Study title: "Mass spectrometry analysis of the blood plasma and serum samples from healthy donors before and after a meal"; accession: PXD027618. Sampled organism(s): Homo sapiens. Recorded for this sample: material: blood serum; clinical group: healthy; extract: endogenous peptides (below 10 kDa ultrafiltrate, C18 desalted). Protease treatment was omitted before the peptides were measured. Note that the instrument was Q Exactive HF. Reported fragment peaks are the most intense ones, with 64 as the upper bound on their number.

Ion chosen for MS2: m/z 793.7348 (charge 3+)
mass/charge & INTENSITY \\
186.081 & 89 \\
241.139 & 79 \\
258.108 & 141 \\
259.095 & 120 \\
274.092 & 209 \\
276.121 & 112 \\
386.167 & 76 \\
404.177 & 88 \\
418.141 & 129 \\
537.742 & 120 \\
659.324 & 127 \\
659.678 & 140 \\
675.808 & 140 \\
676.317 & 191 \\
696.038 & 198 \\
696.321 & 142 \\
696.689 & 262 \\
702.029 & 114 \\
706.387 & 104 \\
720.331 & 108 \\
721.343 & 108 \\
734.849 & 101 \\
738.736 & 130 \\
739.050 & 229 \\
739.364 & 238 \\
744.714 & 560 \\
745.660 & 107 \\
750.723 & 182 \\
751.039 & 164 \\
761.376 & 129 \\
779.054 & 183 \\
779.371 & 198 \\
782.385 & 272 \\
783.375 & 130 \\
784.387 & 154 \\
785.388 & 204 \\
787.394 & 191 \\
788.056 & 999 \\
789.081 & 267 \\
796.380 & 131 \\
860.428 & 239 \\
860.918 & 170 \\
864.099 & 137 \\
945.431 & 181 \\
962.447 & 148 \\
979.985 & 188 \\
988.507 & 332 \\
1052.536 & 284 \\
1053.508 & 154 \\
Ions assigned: 788.056 precursor-NH3(3+) | 988.507 b16(2+) | 1052.536 b17(2+) | 782.385 y12(2+) | 860.428 b14(2+) | 787.394 b13-H2O(2+) | 979.985 b16-NH3(2+) | 945.431 b8 | 258.108 y2-H2O | 675.808 b11(2+) | 796.380 b13(2+) | 537.742 b9(2+) | 259.095 y2-NH3 | 276.121 y2 | 404.177 y3 | 241.139 b4-H2O(2+) | 386.167 y3-H2O
Sequences that fit: {"RRGETESEEFEKLKQKQQE": "90%"}
Mass error: -0.0 ppm
Bonds covered: 8 of 18
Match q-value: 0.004
Source protein: Caldesmon (CALD1, Q05682)
Species: Homo sapiens